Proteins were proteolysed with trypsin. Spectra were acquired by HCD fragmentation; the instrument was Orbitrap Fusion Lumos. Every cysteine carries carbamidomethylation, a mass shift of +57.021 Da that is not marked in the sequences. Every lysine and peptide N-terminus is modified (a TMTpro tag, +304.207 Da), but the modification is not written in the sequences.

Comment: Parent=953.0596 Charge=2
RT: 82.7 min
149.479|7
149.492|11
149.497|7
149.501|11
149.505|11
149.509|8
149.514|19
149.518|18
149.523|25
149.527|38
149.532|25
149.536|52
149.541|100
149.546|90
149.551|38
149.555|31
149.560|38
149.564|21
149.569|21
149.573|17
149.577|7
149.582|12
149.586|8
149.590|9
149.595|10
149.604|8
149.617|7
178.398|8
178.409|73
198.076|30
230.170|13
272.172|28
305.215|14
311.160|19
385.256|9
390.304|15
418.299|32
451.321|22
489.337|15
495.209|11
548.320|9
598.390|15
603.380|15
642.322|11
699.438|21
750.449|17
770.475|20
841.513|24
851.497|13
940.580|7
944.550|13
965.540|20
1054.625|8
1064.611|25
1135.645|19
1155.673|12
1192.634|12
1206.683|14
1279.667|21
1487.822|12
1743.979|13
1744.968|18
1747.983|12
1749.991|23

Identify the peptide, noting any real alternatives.
IANFTNVAATFK 99%

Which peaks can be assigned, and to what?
{"b1": 418.299, "b7": 1064.611, "y5": 841.513, "y1": 451.321, "y3": 699.438, "b6": 965.540, "y4": 770.475, "b8": 1135.645, "b4": 750.449, "y2": 598.390, "b2": 489.337, "a1": 390.304, "b3": 603.380, "whole tag": 305.215, "b9": 1206.683, "p-NH3²⁺": 944.550, "b5": 851.497, "y8": 1155.673, "y11": 1487.822, "y7": 1054.625, "y6": 940.580}

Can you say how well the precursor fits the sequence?
With a calculated m/z of 953.0581, the error comes to +1.6 ppm.

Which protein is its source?
ATP-citrate synthase (ACLY, P53396), residues 344 to 355.

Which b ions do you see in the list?
b1, b2, b3, b4, b5, b6, b7, b8 and b9.